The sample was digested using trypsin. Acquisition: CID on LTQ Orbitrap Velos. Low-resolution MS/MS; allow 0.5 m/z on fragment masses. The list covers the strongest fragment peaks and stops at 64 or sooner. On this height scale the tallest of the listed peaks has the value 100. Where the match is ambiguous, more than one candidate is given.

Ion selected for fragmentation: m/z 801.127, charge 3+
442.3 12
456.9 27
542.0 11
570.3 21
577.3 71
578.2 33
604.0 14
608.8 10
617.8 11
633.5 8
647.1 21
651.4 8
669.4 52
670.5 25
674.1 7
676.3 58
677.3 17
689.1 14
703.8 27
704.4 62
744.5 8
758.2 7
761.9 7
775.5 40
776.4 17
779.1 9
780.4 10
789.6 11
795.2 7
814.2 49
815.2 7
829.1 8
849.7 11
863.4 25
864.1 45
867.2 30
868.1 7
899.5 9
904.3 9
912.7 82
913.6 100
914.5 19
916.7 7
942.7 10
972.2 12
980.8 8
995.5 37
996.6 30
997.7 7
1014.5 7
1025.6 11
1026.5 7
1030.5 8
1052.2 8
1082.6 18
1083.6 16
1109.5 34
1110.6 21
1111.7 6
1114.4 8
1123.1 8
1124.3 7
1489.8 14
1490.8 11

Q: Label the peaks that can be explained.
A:
b16^2+ or y8: 912.7
y5: 577.3
y14^2+: 704.4
y6: 676.3
b4: 669.4
b14^2+: 814.2
y7: 775.5
b7: 995.5
b9: 1109.5
y5 13C: 578.2
b7 13C: 996.6
y17^2+: 867.2
y8^2+: 456.9
b4 13C: 670.5
b15^2+ or b6-NH3: 863.4
b9 13C: 1110.6
y12^2+: 647.1
b3: 570.3
y10: 1082.6
y6 13C: 677.3
y7 13C: 776.4
b12^2+: 689.1
b10^2+: 604.0
b13: 1489.8
b2: 442.3
b13 13C: 1490.8
y9: 1025.6
y10^2+: 542.0
b20^2+: 1114.4
y20^2+: 1030.5
y19^2+: 980.8
y18^2+: 916.7
y9 13C: 1026.5
y15^2+: 761.9
parent-H2O^3+: 795.2

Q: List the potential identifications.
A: [+229.1629]-LVQVPNDGGPLGIHVVPFSAR
ID confidence: 99%

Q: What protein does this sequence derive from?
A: Partitioning defective 3 homolog (Pard3, Q99NH2), residues 274 to 294.

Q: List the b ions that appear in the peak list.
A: b2, b3, b4, b7, b9, b10, b12, b13, b14 and b20.